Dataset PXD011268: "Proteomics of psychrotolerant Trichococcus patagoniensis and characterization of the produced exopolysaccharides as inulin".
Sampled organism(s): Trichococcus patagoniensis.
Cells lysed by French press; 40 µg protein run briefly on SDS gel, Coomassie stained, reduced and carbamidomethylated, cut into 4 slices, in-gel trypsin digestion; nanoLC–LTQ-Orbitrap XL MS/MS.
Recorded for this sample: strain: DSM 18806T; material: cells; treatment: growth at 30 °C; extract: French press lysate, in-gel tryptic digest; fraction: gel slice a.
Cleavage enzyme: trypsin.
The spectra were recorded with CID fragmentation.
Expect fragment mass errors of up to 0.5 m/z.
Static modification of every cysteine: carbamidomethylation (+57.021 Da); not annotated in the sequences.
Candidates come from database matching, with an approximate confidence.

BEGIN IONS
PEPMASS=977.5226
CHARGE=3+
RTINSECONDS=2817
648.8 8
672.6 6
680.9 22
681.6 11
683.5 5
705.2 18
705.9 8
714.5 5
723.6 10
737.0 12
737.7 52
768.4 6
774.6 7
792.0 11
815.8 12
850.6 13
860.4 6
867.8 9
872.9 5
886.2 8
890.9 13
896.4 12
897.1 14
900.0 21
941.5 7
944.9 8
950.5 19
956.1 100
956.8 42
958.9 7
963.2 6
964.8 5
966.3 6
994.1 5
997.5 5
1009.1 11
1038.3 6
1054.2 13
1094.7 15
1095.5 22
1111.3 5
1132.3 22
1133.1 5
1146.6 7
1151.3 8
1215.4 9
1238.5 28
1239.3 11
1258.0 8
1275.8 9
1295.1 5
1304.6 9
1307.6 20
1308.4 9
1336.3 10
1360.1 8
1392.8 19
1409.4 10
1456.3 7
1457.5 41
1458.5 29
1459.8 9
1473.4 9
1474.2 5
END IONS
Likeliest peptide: ILQM[Oxidation]HANHRNEIPEVFAGDIAAAVGLK
Certainty: almost certain, 99%
Other possibilities: nothing close
Mods: oxidation on M4 | Molecular formula: C129H208N38O38S | Theoretical neutral mass: 2929.5232 Da | Explained intensity: 37% | Cleavages seen: 14 of 26 | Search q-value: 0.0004 | Protein's organism: Trichococcus patagoniensis | Measured neutral mass: 2929.546 Da | Residues whose order the peaks leave open: L2-M4, H8-I12, P13-V15, F16-A17, G18-D19, I20-A21
Labelled peaks: 680.9 (y_14 2+ or b_11 2+), 737.7 (b_12 2+), 792.0 (b_21 3+), 850.6 (b_14 2+ or y_17 2+), 900.0 (b_15 2+), 1009.1 (b_17 2+), 1054.2 (y_20 2+), 1095.5 (b_19 2+), 1111.3 (y_21 2+), 1146.6 (y_22 2+), 1215.4 (y_23 2+), 1258.0 (b_23 2+), 1307.6 (b_24 2+), 1336.3 (b_25 2+), 1392.8 (b_26 2+), 1409.4 (y_26 2+), 1457.5 (y_15), 1458.5 (y_15 M+1)